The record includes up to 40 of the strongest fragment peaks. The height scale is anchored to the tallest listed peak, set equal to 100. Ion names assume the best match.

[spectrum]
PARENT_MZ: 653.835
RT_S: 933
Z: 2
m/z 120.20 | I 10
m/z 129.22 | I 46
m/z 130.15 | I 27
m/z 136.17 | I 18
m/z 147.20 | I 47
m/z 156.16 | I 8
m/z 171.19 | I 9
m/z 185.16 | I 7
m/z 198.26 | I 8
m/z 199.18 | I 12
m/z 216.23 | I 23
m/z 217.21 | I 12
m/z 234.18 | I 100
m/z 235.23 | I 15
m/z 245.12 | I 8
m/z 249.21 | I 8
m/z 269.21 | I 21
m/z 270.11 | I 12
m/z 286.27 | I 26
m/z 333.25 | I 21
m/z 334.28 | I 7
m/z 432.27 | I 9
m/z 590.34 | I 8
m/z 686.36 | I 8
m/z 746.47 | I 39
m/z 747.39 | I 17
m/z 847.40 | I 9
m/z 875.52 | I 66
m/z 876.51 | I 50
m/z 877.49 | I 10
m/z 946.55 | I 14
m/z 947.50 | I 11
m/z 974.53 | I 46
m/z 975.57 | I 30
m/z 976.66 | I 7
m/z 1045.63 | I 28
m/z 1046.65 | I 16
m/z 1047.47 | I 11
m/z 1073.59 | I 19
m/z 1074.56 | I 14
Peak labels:
m/z 120.20: Imm-F
m/z 129.22: y1-18
m/z 147.20: y1
m/z 216.23: y2-18
m/z 234.18: y2
m/z 269.21: b2-17
m/z 286.27: b2
m/z 333.25: y3
m/z 432.27: y4
m/z 746.47: b6
m/z 747.39: b6 iso1
m/z 875.52: b7
m/z 946.55: a8
m/z 974.53: b8
m/z 975.57: b8 iso1
m/z 1045.63: a9
m/z 1073.59: b9
m/z 1074.56: b9 iso1
Ranked matches:
  ERPTFDEVVSK, probability 98%
Modifications: none
Chemical formula: C57H91N15O20
Share of listed intensity explained: 67%
Cleavages seen: 6 of 10
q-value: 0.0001
Protein: Inactive tyrosine-protein kinase 7 (LOC410685, A0A7M7GZA9)
Location: 1076-1086
Organism: Apis mellifera
Precursor neutral mass: 1305.655 Da

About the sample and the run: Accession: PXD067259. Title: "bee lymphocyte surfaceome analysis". The biological material was derived from Apis mellifera. Sample conditions: material: hemocytes; extract: cell-surface tryptic shaving peptides. Cleaved with trypsin. Instrument = Orbitrap Exploris 240; fragmentation = HCD. Low-resolution MS/MS; allow 0.5 m/z on fragment masses.